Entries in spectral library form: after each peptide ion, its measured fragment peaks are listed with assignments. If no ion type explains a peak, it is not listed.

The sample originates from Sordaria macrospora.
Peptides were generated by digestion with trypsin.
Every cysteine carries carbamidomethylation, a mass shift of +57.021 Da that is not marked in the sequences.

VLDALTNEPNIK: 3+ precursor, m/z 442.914
[129.102,8] "y1-18"
[130.086,8] "y1-17"
[147.113,13] "y1"
[157.133,4] "internal AL-28"
[159.076,7] "internal DA-28"
[185.129,5] "internal AL"
[185.164,35] "a2"
[187.071,9] "internal DA"
[187.144,1] "internal LT-28"
[197.129,4] "internal LT-18"
[198.087,2] "internal TN-18"
[201.123,7] "internal LD-28"
[212.103,25] "internal PN"
[213.159,16] "b2"
[215.138,1] "internal LT"
[216.098,7] "internal TN"
[226.083,4] "internal NE-18"
[229.118,8] "internal LD"
[244.094,4] "internal NE"
[260.196,10] "y2"
[300.155,24] "internal LDA"
[325.187,10] "internal PNI"
[328.186,28] "b3"
[329.179,1] "internal LTN"
[357.213,5] "y3-17"
[371.230,6] "a4"
[374.239,10] "y3"
[399.221,30] "b4"
[401.203,2] "internal DALT"
[413.240,5] "internal LDAL"
[453.283,2] "y4-18"
[454.263,5] "y4-17"
[455.752,1] "y8-18^2+"
[471.292,100] "y4"
[484.311,4] "a5"
[491.270,1] "y9-18^2+"
[512.309,4] "b5"
[582.325,17] "y5-18"
[595.347,2] "b6-18"
[600.336,11] "y5"
[613.352,1] "b6"
[697.349,11] "y6-17"
[714.378,24] "y6"
[727.401,1] "b7"
[797.422,2] "y7-18"
[798.397,13] "y7-17"
[815.425,15] "y7"
[928.500,3] "y8"
Confidence in the match: 99%